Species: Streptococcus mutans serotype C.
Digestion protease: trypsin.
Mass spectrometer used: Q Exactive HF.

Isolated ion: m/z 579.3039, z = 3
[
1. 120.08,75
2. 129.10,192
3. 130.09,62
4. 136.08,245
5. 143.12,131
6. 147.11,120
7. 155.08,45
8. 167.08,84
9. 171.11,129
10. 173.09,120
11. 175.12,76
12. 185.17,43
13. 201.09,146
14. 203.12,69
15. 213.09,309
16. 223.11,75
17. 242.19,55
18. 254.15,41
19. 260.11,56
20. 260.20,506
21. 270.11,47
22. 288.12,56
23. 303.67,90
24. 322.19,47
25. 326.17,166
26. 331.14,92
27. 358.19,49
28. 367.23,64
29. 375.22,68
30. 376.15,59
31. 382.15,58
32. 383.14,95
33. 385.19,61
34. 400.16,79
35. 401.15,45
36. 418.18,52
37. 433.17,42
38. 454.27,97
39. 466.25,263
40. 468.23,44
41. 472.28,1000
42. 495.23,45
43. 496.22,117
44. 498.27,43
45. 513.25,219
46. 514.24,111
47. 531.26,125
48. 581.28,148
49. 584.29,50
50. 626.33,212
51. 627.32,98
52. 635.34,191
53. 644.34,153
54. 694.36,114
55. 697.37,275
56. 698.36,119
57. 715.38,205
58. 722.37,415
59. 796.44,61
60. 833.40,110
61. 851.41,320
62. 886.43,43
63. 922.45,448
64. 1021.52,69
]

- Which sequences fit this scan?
  1. QMASILAVAESYPDLK, 0.99

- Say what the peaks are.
  y4+ = 472.28, y2+ = 260.20, y8+ = 922.45, y6+ = 722.37, y7+ = 851.41, int. PD = 213.09, b7-H2O+ = 697.37, imm(Y) = 136.08, b5-H2O+ = 513.25, b6-H2O+ = 626.33, b7+ = 715.38, y1-H2O+ = 129.10, y5+ = 635.34, int. PDL = 326.17, b6+ = 644.34, int. AE = 201.09, int. AV-CO = 143.12, int. AV = 171.11, b5+ = 531.26, y1+ = 147.11, int. AE-CO = 173.09, b7-NH3+ = 698.36, b5-NH3+ = 514.24, y7-H2O+ = 833.40, y4-H2O+ = 454.27, b3+ = 331.14, b4-H2O+ = 400.16, y9+ = 1021.52, y3+ = 375.22, y1-NH3+ = 130.09, b8-H2O+ = 796.44, int. YPD = 376.15, int. AES = 288.12, b2+ = 260.11, y2-H2O+ = 242.19, b4+ = 418.18, y3-NH3+ = 358.19, int. AES-H2O = 270.11, b4-NH3+ = 401.15
Probable co-eluting peptide: ALHDNFSIKEGLMTTIHAYTGDQMVLDGPHR (6+), giving y1+ = 175.12, b3+ = 322.19, y4+ = 466.25, y5+ = 581.28, y6+ = 694.36